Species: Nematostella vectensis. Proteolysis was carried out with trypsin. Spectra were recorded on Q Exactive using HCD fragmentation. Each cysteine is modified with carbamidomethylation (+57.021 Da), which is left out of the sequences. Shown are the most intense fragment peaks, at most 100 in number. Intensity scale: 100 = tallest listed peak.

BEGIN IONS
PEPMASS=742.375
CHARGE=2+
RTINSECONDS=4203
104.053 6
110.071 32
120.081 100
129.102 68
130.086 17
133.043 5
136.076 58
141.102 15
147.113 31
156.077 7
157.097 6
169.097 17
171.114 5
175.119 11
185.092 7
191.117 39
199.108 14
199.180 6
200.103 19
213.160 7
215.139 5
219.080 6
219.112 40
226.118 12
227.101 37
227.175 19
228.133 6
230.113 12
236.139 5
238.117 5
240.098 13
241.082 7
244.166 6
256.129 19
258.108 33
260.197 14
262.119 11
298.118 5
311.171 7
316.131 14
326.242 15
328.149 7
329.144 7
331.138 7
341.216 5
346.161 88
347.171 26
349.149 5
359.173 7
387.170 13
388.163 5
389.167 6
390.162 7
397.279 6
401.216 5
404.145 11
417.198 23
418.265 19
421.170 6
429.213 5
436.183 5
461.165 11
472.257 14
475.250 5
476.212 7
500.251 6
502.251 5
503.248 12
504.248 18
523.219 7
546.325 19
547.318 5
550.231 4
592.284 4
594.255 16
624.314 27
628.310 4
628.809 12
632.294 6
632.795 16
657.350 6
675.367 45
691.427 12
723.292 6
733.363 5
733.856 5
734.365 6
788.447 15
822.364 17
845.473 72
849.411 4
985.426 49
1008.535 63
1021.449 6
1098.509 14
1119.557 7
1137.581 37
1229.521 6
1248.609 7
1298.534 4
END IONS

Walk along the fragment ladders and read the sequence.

The precursor at m/z 742.375 with charge 2+ has a neutral mass of 1482.735 Da.

y series, C-terminal end first, starting from the mass of water plus a proton (19.018):
y1 147.113: +128.095 = K
y2 260.197: +113.084 = L/I
y4 418.265: +158.068 = a gap (could be A + S, or G + T, in either order)
y5 546.325: +128.060 = Q
y6 675.367: +129.042 = E
y7 788.447: +113.080 = L/I
y8 845.473: +57.026 = G
y9 1008.535: +163.062 = Y
y10 1137.581: +129.046 = E
What is left from the last y ion to MH+: 346.16 = an open gap

b ladder, read from the N-terminal end, beginning with a proton (1.007):
b2 219.112: +218.105 = a gap (could be A + F, in either order)
b3 347.171: +128.059 = Q
b4 476.212: +129.041 = E

Reading, N- to C-terminus: [218.105 Da]QEYGLEQ[158.068 Da]LK (unresolved stretches are given as masses). Read L as L or I.

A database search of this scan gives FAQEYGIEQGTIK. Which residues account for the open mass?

- FA: calculated 218.106, observed 218.105
- GT: calculated 158.069, observed 158.068
Whole peptide: calculated 1482.735 Da, measured 1482.735.

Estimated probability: 0.99
Peaks accounted for:
m/z 120.081: imm. F
m/z 129.102: y1-H2O
m/z 130.086: y1-NH3
m/z 136.076: imm. Y
m/z 147.113: y1
m/z 171.114: internal GI
m/z 191.117: a2
m/z 200.103: internal AQ
m/z 215.139: internal TI
m/z 219.112: b2
m/z 230.113: internal QE-CO
m/z 240.098: internal QE-H2O
m/z 258.108: internal QE
m/z 260.197: y2
m/z 329.144: internal AQE
m/z 347.171: b3
m/z 418.265: y4
m/z 421.170: internal QEY
m/z 476.212: b4
m/z 546.325: y5
m/z 624.314: y11-H2O 2+
m/z 657.350: y6-H2O
m/z 675.367: y6
m/z 733.363: p-H2O 2+
m/z 733.856: p-NH3 2+
m/z 788.447: y7
m/z 845.473: y8
m/z 1008.535: y9
m/z 1119.557: y10-H2O
m/z 1137.581: y10
m/z 1248.609: y11-NH3